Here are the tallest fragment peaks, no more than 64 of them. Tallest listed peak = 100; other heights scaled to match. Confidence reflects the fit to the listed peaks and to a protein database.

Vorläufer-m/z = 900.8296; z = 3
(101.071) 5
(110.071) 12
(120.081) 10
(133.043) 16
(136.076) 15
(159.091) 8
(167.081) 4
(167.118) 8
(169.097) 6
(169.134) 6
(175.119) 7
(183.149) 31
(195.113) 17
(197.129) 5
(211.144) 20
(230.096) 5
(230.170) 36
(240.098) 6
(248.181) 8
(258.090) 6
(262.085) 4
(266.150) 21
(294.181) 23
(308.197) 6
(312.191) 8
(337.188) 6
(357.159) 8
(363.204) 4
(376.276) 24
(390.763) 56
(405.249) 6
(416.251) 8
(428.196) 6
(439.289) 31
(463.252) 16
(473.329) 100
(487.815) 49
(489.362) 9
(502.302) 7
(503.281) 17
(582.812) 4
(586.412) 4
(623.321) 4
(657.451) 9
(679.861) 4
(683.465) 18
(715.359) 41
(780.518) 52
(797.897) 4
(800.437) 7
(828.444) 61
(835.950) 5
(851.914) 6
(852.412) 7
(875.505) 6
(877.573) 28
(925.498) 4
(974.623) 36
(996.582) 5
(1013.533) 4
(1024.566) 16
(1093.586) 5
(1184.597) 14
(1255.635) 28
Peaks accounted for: 133.043: C(cam) immonium | 159.091: W immonium | 167.118: internal PP-CO | 169.097: internal AP | 169.134: internal PV-CO | 183.149: internal LP-CO | 195.113: internal PP | 197.129: internal PV | 211.144: internal LP | 230.096: internal C[Carbamidomethyl]P-CO | 230.170: cleaved tag | 258.090: internal C[Carbamidomethyl]P | 262.085: internal TC[Carbamidomethyl] | 294.181: internal PIT-H2O | 308.197: internal PPI | 312.191: internal PIT | 357.159: internal PVC[Carbamidomethyl] | 376.276: y1 | 390.763: y5++ | 405.249: internal PPPI | 416.251: b1 | 428.196: internal PVC[Carbamidomethyl]A | 439.289: y6++ | 473.329: y2 | 487.815: y7++ | 502.302: internal PPPPI | 503.281: b2 | 586.412: y3 | 683.465: y4 | 715.359: b4 | 780.518: y5 | 828.444: b5 | 877.573: y6 | 925.498: b6 | 974.623: y7 | 1024.566: b7 | 1184.597: b8 | 1255.635: b9
Leading candidate: [TMT6plex]-WSPDLPVC[Carbamidomethyl]APITC[Carbamidomethyl]PPPPIPK[TMT6plex], secure
Modifications: a TMT 6/10/11-plex tag on the N-terminus, carbamidomethylation on C8, carbamidomethylation on C13 and a TMT 6/10/11-plex tag on K20; Calculated monoisotopic mass: 2699.4585 Da; Error: +3.1 ppm; Bond coverage: 15 of 19; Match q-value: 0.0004; From protein: Beta-2-glycoprotein 1 (APOH, P17690); Protein's organism: Bos taurus; Precursor neutral mass: 2699.467 Da; Stretches of unproven order: P3-D4, P10-C13

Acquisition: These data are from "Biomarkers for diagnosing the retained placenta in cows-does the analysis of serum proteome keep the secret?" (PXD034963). Organism(s): Bos taurus. Enzyme: trypsin. What were the spectra measured on? Q Exactive.